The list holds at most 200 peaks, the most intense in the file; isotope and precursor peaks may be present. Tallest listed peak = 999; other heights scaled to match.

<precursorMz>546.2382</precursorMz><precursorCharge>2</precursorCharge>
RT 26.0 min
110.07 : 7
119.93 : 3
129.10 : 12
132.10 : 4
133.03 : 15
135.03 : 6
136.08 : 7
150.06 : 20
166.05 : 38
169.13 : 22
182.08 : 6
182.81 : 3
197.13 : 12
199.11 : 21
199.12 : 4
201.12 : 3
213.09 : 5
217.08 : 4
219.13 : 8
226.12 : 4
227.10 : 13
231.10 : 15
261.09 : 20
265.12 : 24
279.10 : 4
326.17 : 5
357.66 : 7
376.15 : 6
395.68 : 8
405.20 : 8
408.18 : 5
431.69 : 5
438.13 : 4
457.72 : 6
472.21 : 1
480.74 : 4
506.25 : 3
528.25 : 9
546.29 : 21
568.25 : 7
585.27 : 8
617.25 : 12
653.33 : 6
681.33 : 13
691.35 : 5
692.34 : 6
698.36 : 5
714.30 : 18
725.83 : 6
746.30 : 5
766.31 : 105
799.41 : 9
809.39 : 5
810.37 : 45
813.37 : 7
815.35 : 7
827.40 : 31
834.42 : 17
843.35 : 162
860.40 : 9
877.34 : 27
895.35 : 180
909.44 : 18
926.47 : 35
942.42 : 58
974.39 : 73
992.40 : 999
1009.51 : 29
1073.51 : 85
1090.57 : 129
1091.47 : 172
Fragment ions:
150.06,y1 +M
279.10,y2 +E
766.31,y6
895.35,y7 +E
992.40,y8 +P
197.13,b2 +VP
326.17,b3 +E
813.37,b7
942.42,b8 +E
261.09,y2-H2O
877.34,y7-H2O
974.39,y8-H2O
169.13,a2
1091.47,p
199.11,int(PE-CO)
217.08,int(ES)
227.10,int(PE)
585.27,int(PESRD)
714.30,int(PESRDE)
Potential peptides:
- VPESRDEEM 99%
Modified residues: none
Calculated mass: 1090.4601 Da
Precursor mass error: +1.6 ppm
Matched intensity: 66%
Cleavages seen: 5 of 8
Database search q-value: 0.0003
Protein match: Probable helicase senataxin (SETX, Q7Z333)
Protein positions: 919-927
Taxon: Homo sapiens
Precursor neutral mass: 1090.462 Da

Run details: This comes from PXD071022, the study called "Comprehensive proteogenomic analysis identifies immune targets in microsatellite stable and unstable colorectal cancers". organism=Homo sapiens. Digestion protocol: none (no protease). The instrument used was Orbitrap Ascend.